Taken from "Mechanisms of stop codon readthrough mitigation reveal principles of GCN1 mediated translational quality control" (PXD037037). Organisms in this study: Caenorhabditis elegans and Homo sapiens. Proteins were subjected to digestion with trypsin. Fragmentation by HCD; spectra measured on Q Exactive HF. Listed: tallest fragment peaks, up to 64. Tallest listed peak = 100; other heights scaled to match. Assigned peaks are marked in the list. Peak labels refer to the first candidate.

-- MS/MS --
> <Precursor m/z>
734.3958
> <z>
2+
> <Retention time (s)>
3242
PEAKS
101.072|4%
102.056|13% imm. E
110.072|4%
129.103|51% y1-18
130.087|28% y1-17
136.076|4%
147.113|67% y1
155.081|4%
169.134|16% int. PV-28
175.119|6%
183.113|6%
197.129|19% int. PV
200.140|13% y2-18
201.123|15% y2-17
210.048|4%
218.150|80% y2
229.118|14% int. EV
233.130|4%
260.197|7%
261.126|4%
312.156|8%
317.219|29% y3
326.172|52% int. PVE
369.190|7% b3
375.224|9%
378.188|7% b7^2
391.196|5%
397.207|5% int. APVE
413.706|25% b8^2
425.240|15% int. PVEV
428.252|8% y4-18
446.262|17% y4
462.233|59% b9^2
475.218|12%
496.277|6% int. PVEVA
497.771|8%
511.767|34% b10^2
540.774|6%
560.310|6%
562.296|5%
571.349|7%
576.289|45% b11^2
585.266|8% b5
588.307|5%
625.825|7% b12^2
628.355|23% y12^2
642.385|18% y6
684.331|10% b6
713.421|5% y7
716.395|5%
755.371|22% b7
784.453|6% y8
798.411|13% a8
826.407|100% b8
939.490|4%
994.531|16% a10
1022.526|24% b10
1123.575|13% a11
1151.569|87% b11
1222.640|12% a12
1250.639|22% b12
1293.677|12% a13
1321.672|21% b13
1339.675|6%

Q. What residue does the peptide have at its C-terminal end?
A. It is lysine (K).

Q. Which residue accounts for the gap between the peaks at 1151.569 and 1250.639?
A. Observed 99.070, residue mass 99.068, matched to valine (V).

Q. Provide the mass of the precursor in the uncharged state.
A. 1466.777 Da, where the mass equals 2 times (m/z − 1.00728).

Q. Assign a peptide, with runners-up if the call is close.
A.
* PDRSEVAAPVEVAK (very high, 99%)

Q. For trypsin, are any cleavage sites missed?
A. 1 altogether: after R3.